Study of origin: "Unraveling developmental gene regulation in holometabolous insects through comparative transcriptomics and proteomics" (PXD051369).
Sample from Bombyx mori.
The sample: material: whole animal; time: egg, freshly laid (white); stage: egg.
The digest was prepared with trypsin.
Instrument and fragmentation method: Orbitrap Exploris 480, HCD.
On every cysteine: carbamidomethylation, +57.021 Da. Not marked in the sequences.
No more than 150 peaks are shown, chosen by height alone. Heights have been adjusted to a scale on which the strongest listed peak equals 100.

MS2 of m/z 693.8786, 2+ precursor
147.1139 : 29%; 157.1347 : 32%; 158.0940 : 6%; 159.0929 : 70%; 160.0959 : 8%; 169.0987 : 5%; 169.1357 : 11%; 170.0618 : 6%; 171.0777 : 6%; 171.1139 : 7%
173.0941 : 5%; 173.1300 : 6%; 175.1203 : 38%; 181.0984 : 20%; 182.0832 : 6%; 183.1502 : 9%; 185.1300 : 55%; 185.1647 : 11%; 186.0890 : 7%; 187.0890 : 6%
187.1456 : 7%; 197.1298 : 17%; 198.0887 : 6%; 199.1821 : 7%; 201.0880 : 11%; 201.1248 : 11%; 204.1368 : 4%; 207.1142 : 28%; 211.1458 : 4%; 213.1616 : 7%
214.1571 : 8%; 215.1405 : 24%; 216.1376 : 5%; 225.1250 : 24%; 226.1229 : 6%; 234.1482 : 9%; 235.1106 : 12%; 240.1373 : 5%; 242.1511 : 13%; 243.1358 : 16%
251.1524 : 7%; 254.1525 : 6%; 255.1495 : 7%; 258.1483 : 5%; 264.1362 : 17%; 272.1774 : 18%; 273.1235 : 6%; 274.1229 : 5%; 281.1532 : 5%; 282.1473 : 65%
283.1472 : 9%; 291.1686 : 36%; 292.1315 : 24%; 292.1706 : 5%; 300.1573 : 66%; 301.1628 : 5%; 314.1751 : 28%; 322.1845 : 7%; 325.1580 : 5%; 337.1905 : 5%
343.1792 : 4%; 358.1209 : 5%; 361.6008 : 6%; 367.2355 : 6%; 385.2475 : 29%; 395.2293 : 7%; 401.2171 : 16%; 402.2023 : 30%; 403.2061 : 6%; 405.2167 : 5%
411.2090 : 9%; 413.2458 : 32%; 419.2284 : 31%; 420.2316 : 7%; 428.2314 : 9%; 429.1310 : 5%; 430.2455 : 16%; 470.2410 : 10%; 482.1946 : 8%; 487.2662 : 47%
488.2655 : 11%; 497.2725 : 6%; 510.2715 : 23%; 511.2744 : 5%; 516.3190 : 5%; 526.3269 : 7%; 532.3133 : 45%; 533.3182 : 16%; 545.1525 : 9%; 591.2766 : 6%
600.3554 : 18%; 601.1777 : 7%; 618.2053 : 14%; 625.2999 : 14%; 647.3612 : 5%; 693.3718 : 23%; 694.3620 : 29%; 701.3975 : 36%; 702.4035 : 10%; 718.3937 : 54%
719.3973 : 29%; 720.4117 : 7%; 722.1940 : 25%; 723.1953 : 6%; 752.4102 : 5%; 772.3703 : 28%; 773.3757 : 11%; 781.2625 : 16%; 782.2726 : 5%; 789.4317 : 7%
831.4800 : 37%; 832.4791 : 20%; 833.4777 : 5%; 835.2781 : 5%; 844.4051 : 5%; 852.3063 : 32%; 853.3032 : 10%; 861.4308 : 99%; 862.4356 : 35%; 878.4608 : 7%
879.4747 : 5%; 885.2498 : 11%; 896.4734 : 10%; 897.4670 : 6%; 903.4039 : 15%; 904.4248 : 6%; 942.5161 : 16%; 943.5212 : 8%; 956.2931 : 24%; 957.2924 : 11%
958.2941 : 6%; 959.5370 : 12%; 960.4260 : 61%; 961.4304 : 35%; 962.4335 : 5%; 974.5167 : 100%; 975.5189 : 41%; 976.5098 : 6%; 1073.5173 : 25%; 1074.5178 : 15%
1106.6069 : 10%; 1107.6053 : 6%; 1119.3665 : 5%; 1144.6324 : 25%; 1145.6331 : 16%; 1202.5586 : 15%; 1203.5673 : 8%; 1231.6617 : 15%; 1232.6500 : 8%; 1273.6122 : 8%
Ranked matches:
#1 [Acetyl]-LSGIICTIGPASR: 0.85
Calculated mass: 1385.7337 Da; Mass error: +6.5 ppm; Share of listed intensity explained: 33%; Cleavages seen: 10 of 12; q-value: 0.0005; Order not shown by the fragments: P10-S12
Assignments:
175.1203 → y1
430.2455 → y4
487.2662 → y5
600.3554 → y6
701.3975 → y7
861.4308 → y8
974.5167 → y9
1144.6324 → y11
1231.6617 → y12
243.1358 → b2
300.1573 → b3
413.2458 → b4
526.3269 → b5
158.0940 → y1-NH3
470.2410 → y5-NH3
844.4051 → y8-NH3
225.1250 → b2-H2O
282.1473 → b3-H2O
395.2293 → b4-H2O
215.1405 → a2
385.2475 → a4
240.1373 → SGI-H2O internal
258.1483 → SGI internal
301.1628 → b3 iso1
488.2655 → y5 iso1
702.4035 → y7 iso1
862.4356 → y8 iso1
975.5189 → y9 iso1
1145.6331 → y11 iso1